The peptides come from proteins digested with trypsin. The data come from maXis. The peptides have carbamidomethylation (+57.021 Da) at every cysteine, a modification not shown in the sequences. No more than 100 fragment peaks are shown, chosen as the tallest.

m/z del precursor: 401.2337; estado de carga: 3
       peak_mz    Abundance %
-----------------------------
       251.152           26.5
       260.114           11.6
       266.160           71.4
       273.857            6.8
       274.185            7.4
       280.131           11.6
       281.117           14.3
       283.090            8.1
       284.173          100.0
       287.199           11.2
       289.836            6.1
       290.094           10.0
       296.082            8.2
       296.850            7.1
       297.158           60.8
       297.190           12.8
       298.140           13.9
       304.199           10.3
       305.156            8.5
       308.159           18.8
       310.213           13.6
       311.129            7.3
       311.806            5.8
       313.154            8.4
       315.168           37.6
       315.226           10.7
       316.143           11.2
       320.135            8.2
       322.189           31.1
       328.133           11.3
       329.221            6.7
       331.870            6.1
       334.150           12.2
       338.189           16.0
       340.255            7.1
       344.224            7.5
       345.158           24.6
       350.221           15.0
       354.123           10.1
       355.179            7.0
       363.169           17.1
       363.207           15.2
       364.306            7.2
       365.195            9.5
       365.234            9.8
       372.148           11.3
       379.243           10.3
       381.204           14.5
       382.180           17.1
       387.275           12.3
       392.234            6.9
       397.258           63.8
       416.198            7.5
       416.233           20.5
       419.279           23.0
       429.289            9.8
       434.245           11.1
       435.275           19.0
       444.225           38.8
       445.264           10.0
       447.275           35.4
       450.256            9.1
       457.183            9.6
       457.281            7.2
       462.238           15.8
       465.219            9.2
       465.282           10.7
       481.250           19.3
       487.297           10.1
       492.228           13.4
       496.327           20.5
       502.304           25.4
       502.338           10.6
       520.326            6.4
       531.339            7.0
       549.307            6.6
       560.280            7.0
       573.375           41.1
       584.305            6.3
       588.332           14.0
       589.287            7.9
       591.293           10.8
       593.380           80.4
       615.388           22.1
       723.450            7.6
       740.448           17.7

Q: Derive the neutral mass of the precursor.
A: M = (m/z − 1.00728) × 3 = 1200.679 Da.

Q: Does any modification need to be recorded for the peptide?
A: No modification to report.

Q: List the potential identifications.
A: VQSFFPVLHK
Estimated probability: 0.98

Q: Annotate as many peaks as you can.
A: y2 = 284.173 | y5 = 593.380 | y2-H2O = 266.160 | y3 = 397.258 | b3-H2O = 297.158 | b4-H2O = 444.225 | b3 = 315.168 | int PVLH = 447.275 | int QSF-H2O = 345.158 | y4 = 496.327 | y6 = 740.448 | int QSF = 363.169 | int SFF = 382.180 | b4 = 462.238 | int VLH = 350.221 | b3-NH3 = 298.140 | int PVL = 310.213 | y5^2+ = 297.190 | a4 = 434.245 | b5-H2O = 591.293 | int FPVL = 457.281